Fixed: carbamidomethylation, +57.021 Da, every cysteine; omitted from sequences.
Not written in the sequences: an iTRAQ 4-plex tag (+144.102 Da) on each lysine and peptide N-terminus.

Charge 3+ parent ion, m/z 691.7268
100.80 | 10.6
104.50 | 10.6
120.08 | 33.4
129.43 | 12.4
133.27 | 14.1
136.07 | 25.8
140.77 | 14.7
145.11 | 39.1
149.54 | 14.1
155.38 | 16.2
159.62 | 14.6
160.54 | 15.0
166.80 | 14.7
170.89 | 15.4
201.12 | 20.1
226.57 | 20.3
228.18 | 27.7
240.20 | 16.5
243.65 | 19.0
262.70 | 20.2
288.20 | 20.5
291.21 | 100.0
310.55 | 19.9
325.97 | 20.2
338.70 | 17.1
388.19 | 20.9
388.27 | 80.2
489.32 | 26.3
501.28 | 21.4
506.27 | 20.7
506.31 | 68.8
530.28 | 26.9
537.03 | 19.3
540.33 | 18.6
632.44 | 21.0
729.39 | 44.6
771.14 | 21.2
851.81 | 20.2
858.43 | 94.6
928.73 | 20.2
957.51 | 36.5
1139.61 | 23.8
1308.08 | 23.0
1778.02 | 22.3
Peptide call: NEILDEVISLSQVTPK, probability 0.99
Modifications: only the fixed ones | Precursor mass error: -1.1 ppm | Share of listed intensity explained: 41% | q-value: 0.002
Labelled peaks: 145.11 (cleaved tag), 291.21 (y1), 388.19 (b2), 388.27 (y2), 489.32 (y3), 501.28 (b3), 729.39 (b5), 858.43 (b6), 957.51 (b7), 1139.61 (b9-H2O)

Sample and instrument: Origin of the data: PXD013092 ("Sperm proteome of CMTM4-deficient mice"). The sample originates from Mus musculus. The sample: material: sperm; itraq mix: Cmtm4 knockout and wild type. Proteolysis was carried out with trypsin. Note that the instrument was Q Exactive.